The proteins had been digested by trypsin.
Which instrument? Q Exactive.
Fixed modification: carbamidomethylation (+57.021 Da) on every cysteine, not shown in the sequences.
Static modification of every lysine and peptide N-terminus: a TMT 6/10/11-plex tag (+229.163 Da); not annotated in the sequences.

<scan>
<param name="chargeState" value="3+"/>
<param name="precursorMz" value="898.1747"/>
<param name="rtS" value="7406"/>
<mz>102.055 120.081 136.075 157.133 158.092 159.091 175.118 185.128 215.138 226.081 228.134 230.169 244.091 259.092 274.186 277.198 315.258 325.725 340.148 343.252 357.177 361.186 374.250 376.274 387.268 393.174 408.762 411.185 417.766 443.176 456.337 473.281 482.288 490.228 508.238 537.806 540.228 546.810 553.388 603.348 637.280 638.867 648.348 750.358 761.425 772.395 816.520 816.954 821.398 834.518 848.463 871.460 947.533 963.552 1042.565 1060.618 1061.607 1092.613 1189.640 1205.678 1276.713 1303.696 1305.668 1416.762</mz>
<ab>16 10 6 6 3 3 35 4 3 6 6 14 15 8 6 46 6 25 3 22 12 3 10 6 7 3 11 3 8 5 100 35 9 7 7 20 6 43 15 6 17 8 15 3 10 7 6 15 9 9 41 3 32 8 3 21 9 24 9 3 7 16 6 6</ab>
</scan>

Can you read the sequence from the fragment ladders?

Precursor at m/z 898.1747 and 3+, hence neutral mass 2691.502 Da.

Reading the y ions from the C-terminus, with water plus a proton (19.018) as the start:
y1 175.118: +156.100 = R
y2 274.186: +99.068 = V
y3 387.268: +113.082 = L/I
y5 648.348: +261.080 = possibly C(+57.02) + T, or M(+15.99) + N
y6 761.425: +113.077 = L/I
y7 848.463: +87.038 = S
y8 947.533: +99.070 = V
y9 1060.618: +113.085 = L/I
y11 1303.696: +243.078 = possibly D + Q, or E + N
y12 1416.762: +113.066 = L/I
Gap between the last y ion and the whole peptide (MH+): 1275.75 = a stretch that the mass alone does not identify

b ions read from the N-terminal end; the starting point is a proton (1.007):
b1 343.252: +342.245 = L/I with the terminal +229.16
b2 456.337: +113.085 = L/I
b3 553.388: +97.051 = P
b? 834.518: +281.130 = a stretch that the mass alone does not identify
b? 963.552: +129.034 = E
b? 1092.613: +129.061 = E
b? 1205.678: +113.065 = L/I
b? 1276.713: +71.035 = A

These singly charged ions give only part of the sequence: LLP{281.130}EELAL{243.078}LVSL{261.080}LVR. Read L as L or I.

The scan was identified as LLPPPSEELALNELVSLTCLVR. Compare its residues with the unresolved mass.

- PPS: calculated 281.138, observed 281.130
- NE: calculated 243.086, observed 243.078
- TC[Carbamidomethyl]: calculated 261.078, observed 261.080
Peptide mass: 2691.508 Da (calculated).

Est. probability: 0.99
Labelled peaks: 175.118 y1; 274.186 y2; 387.268 y3; 648.348 y5; 761.425 y6; 848.463 y7; 947.533 y8; 1060.618 y9; 1189.640 y10; 1303.696 y11; 1416.762 y12; 343.252 b1; 456.337 b2; 553.388 b3; 834.518 b6; 963.552 b7; 1092.613 b8; 1205.678 b9; 1276.713 b10; 158.092 y1-NH3; 816.520 b6-H2O; 315.258 a1; 157.133 int LA-CO; 185.128 int LA; 215.138 int LT; 226.081 int NE-H2O; 228.134 int LN; 244.091 int NE; 259.092 int EE; 357.177 int LNE; 411.185 int PPSE; 443.176 int PSEE; 508.238 int PPPSE; 540.228 int PPSEE; 637.280 int PPPSEE; 102.055 imm(E); 230.169 cleaved tag